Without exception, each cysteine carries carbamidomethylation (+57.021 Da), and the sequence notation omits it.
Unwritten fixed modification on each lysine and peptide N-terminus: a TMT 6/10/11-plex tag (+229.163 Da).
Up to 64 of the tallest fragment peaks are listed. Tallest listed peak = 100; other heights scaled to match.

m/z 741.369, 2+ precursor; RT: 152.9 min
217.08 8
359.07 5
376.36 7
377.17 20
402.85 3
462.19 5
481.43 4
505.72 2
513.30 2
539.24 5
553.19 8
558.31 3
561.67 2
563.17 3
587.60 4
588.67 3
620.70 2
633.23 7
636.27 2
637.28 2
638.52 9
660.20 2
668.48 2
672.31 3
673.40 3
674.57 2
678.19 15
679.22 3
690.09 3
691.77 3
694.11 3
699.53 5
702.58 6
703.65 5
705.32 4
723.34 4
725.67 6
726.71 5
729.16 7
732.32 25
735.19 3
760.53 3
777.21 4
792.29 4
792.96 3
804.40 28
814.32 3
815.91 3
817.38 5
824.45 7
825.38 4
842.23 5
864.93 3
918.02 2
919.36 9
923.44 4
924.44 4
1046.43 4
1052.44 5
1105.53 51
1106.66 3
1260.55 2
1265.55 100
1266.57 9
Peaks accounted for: y2 at 217.08 | y3-H2O at 359.07 | y3 at 377.17 | b3 at 558.31 | y4 at 563.17 | y5-H2O at 660.20 | y5 at 678.19 | y5 13C at 679.22 | b4 at 705.32 | precursor-H2O 2+ at 732.32 | y6 at 777.21 | b5 at 804.40 | b6 at 919.36 | y7 at 924.44 | y8 at 1052.44 | b7 at 1105.53 | b7 13C at 1106.66 | b8 at 1265.55 | b8 13C at 1266.57
Potential peptides: {"SIQFVDWCPT": 0.99}
Chemical formula: C65[13C]4H101N14[15N]O19S; Calculated monoisotopic mass: 1480.7223 Da; Intensity explained: 63%

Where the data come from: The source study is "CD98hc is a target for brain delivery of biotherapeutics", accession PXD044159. The biological material was derived from Homo sapiens. Enzymatic digestion was performed using trypsin. Instrument: Orbitrap Fusion (fragmentation by CID). Fragment masses are of low resolution, good to about 0.5 m/z.